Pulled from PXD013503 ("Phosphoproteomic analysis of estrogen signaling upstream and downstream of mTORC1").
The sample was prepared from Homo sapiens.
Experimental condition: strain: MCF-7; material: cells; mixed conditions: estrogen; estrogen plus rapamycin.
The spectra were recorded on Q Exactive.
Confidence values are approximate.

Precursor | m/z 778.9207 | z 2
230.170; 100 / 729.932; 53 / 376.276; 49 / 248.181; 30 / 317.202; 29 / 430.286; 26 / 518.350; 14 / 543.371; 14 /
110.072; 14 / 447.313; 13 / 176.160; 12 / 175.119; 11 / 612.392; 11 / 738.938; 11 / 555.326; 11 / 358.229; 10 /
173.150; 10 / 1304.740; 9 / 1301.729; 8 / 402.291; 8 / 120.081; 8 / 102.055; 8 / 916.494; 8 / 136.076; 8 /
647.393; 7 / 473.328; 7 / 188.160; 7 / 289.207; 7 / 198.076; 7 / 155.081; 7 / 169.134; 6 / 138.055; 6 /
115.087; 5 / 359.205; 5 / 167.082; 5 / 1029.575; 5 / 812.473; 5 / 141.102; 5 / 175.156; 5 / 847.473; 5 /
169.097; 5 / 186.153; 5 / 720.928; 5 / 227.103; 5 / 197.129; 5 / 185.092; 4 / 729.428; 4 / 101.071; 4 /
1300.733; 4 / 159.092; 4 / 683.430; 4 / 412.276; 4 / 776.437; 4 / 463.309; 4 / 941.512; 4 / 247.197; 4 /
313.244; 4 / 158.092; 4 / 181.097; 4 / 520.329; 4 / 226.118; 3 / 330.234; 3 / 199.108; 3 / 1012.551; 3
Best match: (tmt)-SLLS(ph)AEEAAK(tmt)
How sure: 0.99
Modifications: a TMT 6/10/11-plex tag on the N-terminus, phosphorylation on S4 and a TMT 6/10/11-plex tag on K10 | Elemental formula: C59[13C]8H116N13[15N]2O24P | Precursor mass error: +0.3 ppm | Backbone bonds with an ion: 9 of 9 | Protein match: Staphylococcal nuclease domain-containing protein 1 (SND1, Q7KZF4) | Position in protein: 642-651 | Residues whose order the peaks leave open: none
Peaks accounted for:
mz,ion
102.055,Imm-E
230.170,tag ion
289.207,a1
317.202,b1
376.276,y1
402.291,a2
412.276,b2-H2O
430.286,b2
447.313,y2
518.350,y3
543.371,b3
612.392,b4-H3PO4
647.393,y4
683.430,b5-H3PO4
729.932,p-H3PO4(2+)
776.437,y5
812.473,b6-H3PO4
847.473,y6
916.494,y7-H3PO4
941.512,b7-H3PO4
1012.551,b8-H3PO4
1029.575,y8-H3PO4